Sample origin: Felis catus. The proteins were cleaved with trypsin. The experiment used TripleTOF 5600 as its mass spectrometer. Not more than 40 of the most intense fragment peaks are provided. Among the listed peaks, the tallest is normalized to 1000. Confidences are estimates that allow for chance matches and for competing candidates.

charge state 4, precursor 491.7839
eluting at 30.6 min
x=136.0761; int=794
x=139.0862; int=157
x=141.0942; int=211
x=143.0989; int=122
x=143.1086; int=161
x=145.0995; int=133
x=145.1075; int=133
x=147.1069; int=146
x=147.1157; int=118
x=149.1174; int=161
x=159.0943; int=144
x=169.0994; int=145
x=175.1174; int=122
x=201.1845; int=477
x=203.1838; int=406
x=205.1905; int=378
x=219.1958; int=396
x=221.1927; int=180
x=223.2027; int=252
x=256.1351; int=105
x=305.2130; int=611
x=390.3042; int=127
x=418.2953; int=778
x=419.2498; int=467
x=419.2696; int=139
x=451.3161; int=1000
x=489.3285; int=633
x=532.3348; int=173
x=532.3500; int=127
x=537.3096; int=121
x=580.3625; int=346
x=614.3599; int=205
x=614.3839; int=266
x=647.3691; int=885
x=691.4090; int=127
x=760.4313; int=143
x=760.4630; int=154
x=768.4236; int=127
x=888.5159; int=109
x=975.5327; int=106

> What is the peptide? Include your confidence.
[iTRAQ8plex]-LALGDNSPALQEK[iTRAQ8plex]
Confidence in the match: very strong
Competing matches: none

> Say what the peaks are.
cleaved tag 305.2130 | a(1) 390.3042 | b(1) 418.2953 | y(1) 451.3161 | b(2) 489.3285 | y(2) 580.3625 | b(6) 888.5159 | b(7) 975.5327

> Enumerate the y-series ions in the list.
y1 and y2.

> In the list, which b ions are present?
b1, b2, b6 and b7.

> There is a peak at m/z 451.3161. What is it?
m/z 451.3161 is y(1): the last residue (K), charge 1+.

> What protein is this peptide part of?
Aspartate aminotransferase (GOT1, A0ABI7YEG4), residues 87 to 99.